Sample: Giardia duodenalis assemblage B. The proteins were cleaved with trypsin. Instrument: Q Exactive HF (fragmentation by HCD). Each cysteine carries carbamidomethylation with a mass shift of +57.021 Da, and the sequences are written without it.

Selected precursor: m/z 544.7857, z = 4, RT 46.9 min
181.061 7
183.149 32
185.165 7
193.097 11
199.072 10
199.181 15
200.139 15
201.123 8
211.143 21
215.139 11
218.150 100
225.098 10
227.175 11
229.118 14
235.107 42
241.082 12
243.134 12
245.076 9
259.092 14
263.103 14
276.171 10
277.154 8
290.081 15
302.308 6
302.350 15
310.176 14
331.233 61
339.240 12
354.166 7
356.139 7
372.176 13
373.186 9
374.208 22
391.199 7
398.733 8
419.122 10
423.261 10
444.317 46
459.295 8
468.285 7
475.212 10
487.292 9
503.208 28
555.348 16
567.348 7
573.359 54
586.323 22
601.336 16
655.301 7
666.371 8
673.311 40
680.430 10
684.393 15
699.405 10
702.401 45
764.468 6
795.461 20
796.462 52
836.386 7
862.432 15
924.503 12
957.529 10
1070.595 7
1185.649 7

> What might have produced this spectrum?
- DFKPIKEVIDECEEIIAK [high]

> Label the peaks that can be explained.
| m/z | ion |
|---|---|
| 218.15 | y2 |
| 331.23 | y3 |
| 444.32 | y4 |
| 573.36 | y5 |
| 702.40 | y6 |
| 862.43 | y7 |
| 263.10 | b2 |
| 391.20 | b3 |
| 601.34 | b5 |
| 1185.65 | b10 |
| 200.14 | y2-H2O |
| 201.12 | y2-NH3 |
| 555.35 | y5-H2O |
| 684.39 | y6-H2O |
| 373.19 | b3-H2O |
| 235.11 | a2 |
| 183.15 | int. PI-CO |
| 199.18 | int. II-CO |
| 211.14 | int. PI |
| 215.14 | int. EI-CO |
| 227.18 | int. II |
| 229.12 | int. EV |
| 241.08 | int. EE-H2O |
| 243.13 | int. EI |
| 245.08 | int. DE |
| 259.09 | int. EE |
| 276.17 | int. FK |
| 290.08 | int. EC |
| 339.24 | int. KPI |
| 354.17 | int. EEI-H2O |
| 372.18 | int. EEI |
| 419.12 | int. ECE |
| 567.35 | int. PIKEV |
| 680.43 | int. PIKEVI |
Apparently also in the isolation window: HSMFIGYPIYLYK, 3+, precursor 544.61. Ions: b2 225.10, y2 310.18, b3 356.14, y3 423.26, b4 503.21, y4 586.32, b6 673.31, y5 699.41, y6 796.46